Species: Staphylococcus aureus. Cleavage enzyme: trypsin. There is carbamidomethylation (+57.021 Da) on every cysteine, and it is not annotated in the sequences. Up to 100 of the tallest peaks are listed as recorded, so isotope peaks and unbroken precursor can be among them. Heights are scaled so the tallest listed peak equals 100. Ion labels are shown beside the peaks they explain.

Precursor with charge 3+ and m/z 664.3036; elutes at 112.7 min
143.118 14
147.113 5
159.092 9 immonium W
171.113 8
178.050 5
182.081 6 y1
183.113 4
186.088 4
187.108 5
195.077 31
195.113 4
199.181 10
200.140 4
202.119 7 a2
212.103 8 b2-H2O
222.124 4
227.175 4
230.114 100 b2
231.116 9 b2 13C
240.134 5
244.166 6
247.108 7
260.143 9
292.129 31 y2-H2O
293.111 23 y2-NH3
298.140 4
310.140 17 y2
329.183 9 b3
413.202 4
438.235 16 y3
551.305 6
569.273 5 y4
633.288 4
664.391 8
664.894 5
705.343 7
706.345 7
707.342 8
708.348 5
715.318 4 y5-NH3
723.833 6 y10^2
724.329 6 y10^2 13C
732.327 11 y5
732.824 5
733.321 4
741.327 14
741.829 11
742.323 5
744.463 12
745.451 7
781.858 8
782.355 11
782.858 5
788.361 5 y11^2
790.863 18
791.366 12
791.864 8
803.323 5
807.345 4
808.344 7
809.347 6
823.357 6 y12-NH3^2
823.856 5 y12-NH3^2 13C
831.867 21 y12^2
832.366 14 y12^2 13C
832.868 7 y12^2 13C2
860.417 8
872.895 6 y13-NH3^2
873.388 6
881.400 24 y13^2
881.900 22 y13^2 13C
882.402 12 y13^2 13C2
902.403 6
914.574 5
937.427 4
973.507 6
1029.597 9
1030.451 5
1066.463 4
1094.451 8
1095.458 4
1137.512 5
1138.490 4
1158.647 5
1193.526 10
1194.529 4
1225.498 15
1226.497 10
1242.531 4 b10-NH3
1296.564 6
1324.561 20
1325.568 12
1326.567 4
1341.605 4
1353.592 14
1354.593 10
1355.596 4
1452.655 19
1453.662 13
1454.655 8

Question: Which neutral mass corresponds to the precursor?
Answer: Neutral mass = 3 × (m/z − 1.00728) = 1989.889 Da.

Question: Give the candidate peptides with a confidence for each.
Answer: TQVSEWERDQYMKQY
How sure: confident, 99%

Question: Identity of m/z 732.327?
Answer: m/z 732.327 is assigned as y5, that is, the last 5 residues (YMKQY), charge 1+.

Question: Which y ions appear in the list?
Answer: y1, y2, y3, y4, y5, y10, y11, y12 and y13.

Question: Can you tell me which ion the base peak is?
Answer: The annotation at m/z 230.114 is b2, which stands for the first 2 residues (TQ), charge 1+.